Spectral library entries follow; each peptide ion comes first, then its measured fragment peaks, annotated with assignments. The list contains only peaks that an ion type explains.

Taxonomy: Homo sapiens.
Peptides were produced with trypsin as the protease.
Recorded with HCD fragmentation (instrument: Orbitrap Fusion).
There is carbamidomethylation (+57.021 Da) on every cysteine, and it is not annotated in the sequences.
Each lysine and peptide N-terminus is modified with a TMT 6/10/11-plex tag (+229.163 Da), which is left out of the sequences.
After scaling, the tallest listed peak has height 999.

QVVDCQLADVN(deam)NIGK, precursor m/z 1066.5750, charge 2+
230.170 492 cleaved tag
330.233 122 a1
358.228 516 b1
376.276 151 y1
429.301 74 a2
433.297 396 y2
457.297 407 b2
528.371 44 a3
546.382 175 y3
556.366 275 b3
643.400 29 y4-NH3
660.424 999 y4
671.393 633 b4
758.427 43 y5-NH3
775.451 647 y5
803.428 25 a5
831.422 118 b5
874.520 435 y6
931.488 73 a6
959.483 332 b6
971.538 30 y7-H2O
989.546 226 y7
1043.563 32 y8-NH3
1044.577 90 a7
1057.568 128 p-H2O 2+
1058.064 263 p-NH3 2+
1060.583 242 y8
1072.567 284 b7
1143.600 191 b8
1173.670 161 y9
1241.601 21 b9-NH3
1242.602 31 b9-NH3 isotope
1258.629 568 b9
1284.699 63 y10-NH3
1301.719 25 y10
1329.700 41 a10
1357.697 206 b10
1455.703 32 b11-NH3
1461.760 174 y11
1472.725 350 b11
1576.783 136 y12
1586.771 49 b12
1675.839 90 y13
1699.848 27 b13
1756.873 22 b14
1774.907 64 y14
Match confidence: 99%

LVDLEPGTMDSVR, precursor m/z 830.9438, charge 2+
175.119 326 y1
230.170 876 cleaved tag
256.129 62 internal PGT
315.259 267 a1
343.254 459 b1
361.219 614 y3
414.327 75 a2
442.323 289 b2
502.197 114 internal PGTMD
557.349 899 b3
670.434 243 b4
771.482 141 a5
799.476 976 b5
821.935 195 p-H2O 2+
845.377 120 y8-NH3
862.408 999 y8
991.445 165 y9
1036.579 62 b8-H2O
1054.597 63 b8
1104.534 622 y10
1219.563 300 y11
1300.659 211 b10
1318.632 361 y12
1387.696 53 b11
Match confidence: 99%